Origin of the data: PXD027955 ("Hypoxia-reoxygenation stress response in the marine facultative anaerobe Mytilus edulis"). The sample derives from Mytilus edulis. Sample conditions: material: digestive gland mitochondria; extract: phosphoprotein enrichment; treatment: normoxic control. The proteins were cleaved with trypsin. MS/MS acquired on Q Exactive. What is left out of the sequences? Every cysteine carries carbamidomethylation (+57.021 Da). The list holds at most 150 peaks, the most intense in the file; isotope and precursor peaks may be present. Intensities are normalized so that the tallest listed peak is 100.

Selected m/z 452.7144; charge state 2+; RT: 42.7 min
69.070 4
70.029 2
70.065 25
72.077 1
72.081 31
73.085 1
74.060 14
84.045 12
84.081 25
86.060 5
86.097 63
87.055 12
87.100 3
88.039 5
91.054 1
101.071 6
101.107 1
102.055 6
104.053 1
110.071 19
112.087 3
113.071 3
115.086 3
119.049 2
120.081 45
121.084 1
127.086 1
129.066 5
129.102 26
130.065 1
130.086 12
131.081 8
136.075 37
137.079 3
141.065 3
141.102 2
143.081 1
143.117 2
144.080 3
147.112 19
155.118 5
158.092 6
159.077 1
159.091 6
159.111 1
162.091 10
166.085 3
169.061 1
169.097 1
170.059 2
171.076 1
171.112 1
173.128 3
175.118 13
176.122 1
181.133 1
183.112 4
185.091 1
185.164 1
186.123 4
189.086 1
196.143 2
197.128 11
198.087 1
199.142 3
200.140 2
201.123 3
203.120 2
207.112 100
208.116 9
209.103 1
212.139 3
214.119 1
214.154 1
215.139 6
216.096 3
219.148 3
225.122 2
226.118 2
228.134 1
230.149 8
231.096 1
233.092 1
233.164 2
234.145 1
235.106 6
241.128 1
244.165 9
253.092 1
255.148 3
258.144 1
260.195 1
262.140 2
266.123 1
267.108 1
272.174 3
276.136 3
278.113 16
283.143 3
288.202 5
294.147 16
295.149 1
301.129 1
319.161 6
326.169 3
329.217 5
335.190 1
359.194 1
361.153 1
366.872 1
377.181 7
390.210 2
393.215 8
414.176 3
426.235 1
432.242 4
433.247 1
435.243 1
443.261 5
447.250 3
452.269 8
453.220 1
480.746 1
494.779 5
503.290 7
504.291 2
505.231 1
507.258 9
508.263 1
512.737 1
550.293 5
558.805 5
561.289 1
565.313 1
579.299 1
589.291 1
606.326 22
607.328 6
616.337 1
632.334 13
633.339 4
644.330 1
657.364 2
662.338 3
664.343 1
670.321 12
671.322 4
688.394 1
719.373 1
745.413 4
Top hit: SFYNVM[Oxidation]K
Match probability: 98%
Not ruled out: -
Modifications: oxidation on M6
Molecular formula: C41H61N9O12S
Theoretical neutral mass: 903.4160 Da
Precursor mass error: -2.0 ppm
Backbone bonds with an ion: 5 of 6
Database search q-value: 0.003
From protein: AMPH (MEDL_17398, A0A8S3R7Y7)
Protein's organism: Mytilus edulis
Observed mass: 903.414 Da
Stretches of unproven order: S1-F2
Peaks accounted for:
immonium V: 72.081
immonium V isotope: 73.085
immonium K-NH3: 84.081
immonium N: 87.055
immonium K: 101.107
immonium M: 104.053
immonium F: 120.081
immonium F isotope: 121.084
y1-H2O: 129.102
y1-NH3: 130.086
immonium Y: 136.075
immonium Y isotope: 137.079
y1: 147.112
a2: 207.112
a2 isotope: 208.116
y2-CH4SO: 230.149
b2: 235.106
y2-H2O: 276.136
y2: 294.147
y2 isotope: 295.149
y3-CH4SO: 329.217
internal-NVM[Oxidation]: 361.153
internal-YNV: 377.181
y3: 393.215
y4-CH4SO: 443.261
y4: 507.258
y4 isotope: 508.263
y5-CH4SO: 606.326
y5-CH4SO isotope: 607.328
y5: 670.321
y5 isotope: 671.322